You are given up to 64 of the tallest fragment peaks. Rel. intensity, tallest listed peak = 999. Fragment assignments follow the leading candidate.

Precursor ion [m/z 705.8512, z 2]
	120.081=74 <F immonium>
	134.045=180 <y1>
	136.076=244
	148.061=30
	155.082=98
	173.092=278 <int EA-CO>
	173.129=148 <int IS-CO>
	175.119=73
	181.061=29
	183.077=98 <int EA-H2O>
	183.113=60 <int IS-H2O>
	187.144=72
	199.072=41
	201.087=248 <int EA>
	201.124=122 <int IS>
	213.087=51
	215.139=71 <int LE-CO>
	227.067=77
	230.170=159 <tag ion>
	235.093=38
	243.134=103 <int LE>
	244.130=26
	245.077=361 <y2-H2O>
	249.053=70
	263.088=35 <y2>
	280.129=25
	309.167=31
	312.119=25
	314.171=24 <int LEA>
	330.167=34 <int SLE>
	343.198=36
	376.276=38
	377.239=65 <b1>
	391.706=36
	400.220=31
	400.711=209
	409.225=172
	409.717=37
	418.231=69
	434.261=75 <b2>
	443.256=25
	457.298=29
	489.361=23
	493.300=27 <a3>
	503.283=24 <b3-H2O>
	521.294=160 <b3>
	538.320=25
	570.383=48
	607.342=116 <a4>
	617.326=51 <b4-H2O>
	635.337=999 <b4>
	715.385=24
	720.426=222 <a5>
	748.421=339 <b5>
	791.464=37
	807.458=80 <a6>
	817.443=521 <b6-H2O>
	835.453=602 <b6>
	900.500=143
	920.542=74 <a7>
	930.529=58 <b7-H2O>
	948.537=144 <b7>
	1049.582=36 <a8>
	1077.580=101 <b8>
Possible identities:
1. (+229.16)-FGSNISLEAED (prob. 0.99)
Mods: a TMT 6/10/11-plex tag on the N-terminus | Formula: C58[13C]4H96N13[15N]O23 | Calculated mass: 1409.6877 Da | Matched intensity: 75% | Bonds covered: 10 of 10 | Neutral mass: 1409.688 Da | Order not fixed by the main ion series: none

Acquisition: This sample is of Drosophila melanogaster origin. Conditions of this sample: extract: iPOND streptavidin pull-down of EdU-labelled nascent chromatin; multiplexed conditions: EdU pulse and thymidine chase replicates. Cleavage enzyme: trypsin. MS/MS fragmentation: HCD.